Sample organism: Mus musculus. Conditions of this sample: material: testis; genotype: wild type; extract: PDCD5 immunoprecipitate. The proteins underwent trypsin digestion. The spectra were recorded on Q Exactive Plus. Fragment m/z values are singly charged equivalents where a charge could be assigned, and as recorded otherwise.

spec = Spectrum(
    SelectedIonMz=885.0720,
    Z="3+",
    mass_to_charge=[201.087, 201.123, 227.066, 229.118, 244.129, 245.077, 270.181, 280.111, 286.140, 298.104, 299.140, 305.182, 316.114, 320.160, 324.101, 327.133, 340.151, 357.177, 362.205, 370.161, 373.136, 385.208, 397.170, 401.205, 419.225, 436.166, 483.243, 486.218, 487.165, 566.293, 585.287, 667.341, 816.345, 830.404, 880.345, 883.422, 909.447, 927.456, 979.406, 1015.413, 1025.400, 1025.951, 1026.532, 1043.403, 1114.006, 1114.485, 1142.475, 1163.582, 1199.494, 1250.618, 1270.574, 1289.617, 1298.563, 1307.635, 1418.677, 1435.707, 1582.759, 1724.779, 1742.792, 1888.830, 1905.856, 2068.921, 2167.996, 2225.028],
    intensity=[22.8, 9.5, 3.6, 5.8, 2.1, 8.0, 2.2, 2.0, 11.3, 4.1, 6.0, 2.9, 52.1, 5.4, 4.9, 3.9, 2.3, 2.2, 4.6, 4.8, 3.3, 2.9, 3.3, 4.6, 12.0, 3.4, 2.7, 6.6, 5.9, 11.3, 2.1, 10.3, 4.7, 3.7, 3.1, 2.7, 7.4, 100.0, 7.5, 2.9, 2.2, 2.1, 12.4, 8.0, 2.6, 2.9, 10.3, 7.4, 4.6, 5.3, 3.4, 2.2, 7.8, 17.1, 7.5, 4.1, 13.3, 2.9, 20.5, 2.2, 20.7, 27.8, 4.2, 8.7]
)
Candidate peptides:
  AEDLGVYYC(cam)FQGSHVPYTFGGGTK [0.99]
Precursor mass error: -0.5 ppm | Intensity explained: 84% | Cleavages seen: 20 of 23 | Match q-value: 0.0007 | Observed mass: 2652.194 Da | Order not fixed by the main ion series: A1-E2, G22-K24
What each peak is:
305.182: y3
362.205: y4
419.225: y5
566.293: y6
667.341: y7
830.404: y8
927.456: y9
1026.532: y10
1163.582: y11
1250.618: y12
1307.635: y13
1435.707: y14
1582.759: y15
1742.792: y16
1905.856: y17
2068.921: y18
2167.996: y19
2225.028: y20
201.087: b2
316.114: b3
486.218: b5
585.287: b6
909.447: y9-H2O
1289.617: y13-H2O
1418.677: y14-NH3
1724.779: y16-H2O
1888.830: y17-NH3
1025.951: y18-H2O 2+
298.104: b3-H2O
201.123: internal-DL-CO
227.066: internal-ED-H2O
229.118: internal-DL
245.077: internal-ED
270.181: internal-LGV
286.140: internal-DLG
299.140: internal-YY-CO
320.160: internal-GVY
324.101: internal-YC(cam)
327.133: internal-YY
385.208: internal-DLGV
436.166: internal-C(cam)FQ
487.165: internal-YYC(cam)